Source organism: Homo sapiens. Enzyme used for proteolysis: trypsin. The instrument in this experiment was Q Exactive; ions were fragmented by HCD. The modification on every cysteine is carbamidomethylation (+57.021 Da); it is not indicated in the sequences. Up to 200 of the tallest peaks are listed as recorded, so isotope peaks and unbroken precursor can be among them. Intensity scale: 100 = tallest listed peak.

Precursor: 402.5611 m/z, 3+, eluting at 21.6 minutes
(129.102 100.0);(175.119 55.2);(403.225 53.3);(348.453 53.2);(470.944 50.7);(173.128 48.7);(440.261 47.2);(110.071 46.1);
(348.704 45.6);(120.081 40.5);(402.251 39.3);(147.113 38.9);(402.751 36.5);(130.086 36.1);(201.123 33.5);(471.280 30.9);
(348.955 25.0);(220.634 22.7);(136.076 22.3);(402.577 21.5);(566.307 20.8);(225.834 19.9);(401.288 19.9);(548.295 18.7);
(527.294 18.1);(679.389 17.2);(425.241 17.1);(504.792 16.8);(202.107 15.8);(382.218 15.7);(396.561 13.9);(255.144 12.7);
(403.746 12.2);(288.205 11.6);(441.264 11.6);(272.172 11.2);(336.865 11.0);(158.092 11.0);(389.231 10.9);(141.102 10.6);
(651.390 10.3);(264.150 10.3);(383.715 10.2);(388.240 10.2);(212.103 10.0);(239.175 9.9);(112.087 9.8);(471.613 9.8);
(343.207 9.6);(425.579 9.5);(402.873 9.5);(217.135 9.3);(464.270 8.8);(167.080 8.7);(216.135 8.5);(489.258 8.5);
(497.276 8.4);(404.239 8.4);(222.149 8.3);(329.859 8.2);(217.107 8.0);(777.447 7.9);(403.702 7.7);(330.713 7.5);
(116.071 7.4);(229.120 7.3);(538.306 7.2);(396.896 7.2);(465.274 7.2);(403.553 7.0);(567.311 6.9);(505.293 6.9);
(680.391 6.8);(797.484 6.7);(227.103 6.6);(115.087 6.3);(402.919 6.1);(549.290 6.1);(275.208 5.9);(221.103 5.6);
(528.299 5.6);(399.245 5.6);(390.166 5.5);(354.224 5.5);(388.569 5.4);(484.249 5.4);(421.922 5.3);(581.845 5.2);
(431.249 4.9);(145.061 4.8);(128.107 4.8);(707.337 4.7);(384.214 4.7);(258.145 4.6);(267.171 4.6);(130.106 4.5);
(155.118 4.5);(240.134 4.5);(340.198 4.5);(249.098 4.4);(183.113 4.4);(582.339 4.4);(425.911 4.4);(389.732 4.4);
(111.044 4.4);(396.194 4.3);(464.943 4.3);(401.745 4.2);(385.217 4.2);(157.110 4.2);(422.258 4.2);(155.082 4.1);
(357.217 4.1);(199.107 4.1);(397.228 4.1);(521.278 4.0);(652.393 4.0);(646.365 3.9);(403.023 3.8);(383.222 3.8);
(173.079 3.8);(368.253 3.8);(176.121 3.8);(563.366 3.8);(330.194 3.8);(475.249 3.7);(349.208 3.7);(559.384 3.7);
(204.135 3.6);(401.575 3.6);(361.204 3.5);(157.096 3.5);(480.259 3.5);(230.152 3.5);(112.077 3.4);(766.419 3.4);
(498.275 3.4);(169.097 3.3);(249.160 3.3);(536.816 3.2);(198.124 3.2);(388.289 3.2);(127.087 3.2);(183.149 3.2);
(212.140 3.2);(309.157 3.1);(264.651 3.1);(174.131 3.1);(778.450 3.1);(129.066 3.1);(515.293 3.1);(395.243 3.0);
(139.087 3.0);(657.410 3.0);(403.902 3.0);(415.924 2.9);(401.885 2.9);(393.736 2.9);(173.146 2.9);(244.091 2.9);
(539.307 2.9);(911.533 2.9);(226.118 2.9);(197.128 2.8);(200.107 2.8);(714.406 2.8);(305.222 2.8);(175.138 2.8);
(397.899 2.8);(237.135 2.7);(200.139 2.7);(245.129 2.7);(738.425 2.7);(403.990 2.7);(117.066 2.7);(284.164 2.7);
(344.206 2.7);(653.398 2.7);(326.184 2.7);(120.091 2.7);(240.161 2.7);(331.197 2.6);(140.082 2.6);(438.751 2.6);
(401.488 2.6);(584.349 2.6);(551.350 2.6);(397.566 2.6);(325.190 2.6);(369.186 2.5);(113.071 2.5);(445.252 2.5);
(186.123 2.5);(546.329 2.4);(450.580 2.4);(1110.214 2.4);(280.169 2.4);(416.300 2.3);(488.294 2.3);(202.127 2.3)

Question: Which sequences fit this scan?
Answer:
1) RPGAPSLSPAPR (almost certain)

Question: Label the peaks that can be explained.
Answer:
175.119: y1
272.172: y2
343.207: y3
440.261: y4
220.634: y4^2+
527.294: y5
264.150: y5^2+
382.218: b4
566.307: b6
679.389: b7
340.198: b7^2+
766.419: b8
383.715: b8^2+
157.110: y1-H2O
158.092: y1-NH3
255.144: y2-NH3
326.184: y3-NH3
237.135: b2-NH3
548.295: b6-H2O
354.224: a4
538.306: a6
651.390: a7
738.425: a8
396.561: precursor-H2O^3+
226.118: int PGA
112.087: imm R-NH3
176.121: y1 isotope
264.651: y5^2+ isotope
383.222: b4 isotope
384.214: b8^2+ isotope
396.896: precursor-H2O^3+ isotope
397.228: precursor-H2O^3+ 2nd isotope
397.566: precursor-H2O^3+ 3rd isotope
441.264: y4 isotope
528.299: y5 isotope
539.307: a6 isotope
567.311: b6 isotope
652.393: a7 isotope
653.398: a7 2nd isotope
680.391: b7 isotope

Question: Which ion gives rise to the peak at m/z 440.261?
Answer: The ion y4 accounts for m/z 440.261: the last 4 residues (PAPR), charge 1+.

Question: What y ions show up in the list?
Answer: y1, y2, y3, y4 and y5.

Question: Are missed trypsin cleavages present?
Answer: The peptide contains none.

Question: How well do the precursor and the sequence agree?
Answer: Using the theoretical m/z of 402.5632, one obtains an error of -5.1 ppm.